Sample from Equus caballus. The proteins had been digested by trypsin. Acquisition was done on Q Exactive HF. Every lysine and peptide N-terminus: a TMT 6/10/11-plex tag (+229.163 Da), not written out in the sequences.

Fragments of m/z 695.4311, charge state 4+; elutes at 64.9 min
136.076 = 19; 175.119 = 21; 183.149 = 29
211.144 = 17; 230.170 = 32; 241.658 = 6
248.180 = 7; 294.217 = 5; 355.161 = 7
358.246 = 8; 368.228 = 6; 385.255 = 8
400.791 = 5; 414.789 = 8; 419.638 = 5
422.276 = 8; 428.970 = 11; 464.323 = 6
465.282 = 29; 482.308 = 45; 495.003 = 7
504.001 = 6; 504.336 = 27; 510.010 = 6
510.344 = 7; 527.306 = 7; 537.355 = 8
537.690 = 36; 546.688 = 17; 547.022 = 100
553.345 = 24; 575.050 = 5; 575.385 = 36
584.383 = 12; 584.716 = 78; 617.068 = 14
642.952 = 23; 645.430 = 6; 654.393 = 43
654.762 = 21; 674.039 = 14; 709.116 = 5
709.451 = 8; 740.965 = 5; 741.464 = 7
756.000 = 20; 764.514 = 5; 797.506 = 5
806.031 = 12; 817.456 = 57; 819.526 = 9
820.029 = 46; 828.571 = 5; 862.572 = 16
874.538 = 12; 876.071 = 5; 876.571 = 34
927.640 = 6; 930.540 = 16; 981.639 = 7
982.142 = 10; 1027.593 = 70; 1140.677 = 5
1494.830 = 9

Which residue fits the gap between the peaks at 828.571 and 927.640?
A residue mass of 99.068, that of valine (V), matches the observed gap of 99.069.

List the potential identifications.
- KQLVKPEQLPIYTAPPLR [0.99]

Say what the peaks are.
175.119 [y1]; 385.255 [y3]; 482.308 [y4]; 241.658 [y4^2]; 553.345 [y5]; 654.393 [y6]; 817.456 [y7]; 930.540 [y8]; 1027.593 [y9]; 1140.677 [y10]; 1494.830 [y13]; 294.217 [b1^2]; 358.246 [b2^2]; 828.571 [b3]; 414.789 [b3^2]; 927.640 [b4]; 464.323 [b4^2]; 642.952 [b5^2]; 428.970 [b5^3]; 756.000 [b7^2]; 504.336 [b7^3]; 820.029 [b8^2]; 547.022 [b8^3]; 876.571 [b9^2]; 584.716 [b9^3]; 617.068 [b10^3]; 981.639 [b11^2]; 654.762 [b11^3]; 709.116 [b12^3]; 368.228 [y3-NH3]; 465.282 [y4-NH3]; 183.149 [internal LP-CO]; 211.144 [internal LP]; 355.161 [internal PEQ]; 136.076 [imm Y]; 230.170 [whole tag]; 709.451 [b12^3 M+1]; 982.142 [b11^2 M+1]

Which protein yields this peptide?
MICOS complex subunit (APOOL, F6Y0U3), residues 33 to 50 (not unique: other genes encoding it, 1).

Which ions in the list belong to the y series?
y1, y3, y4, y5, y6, y7, y8, y9, y10 and y13.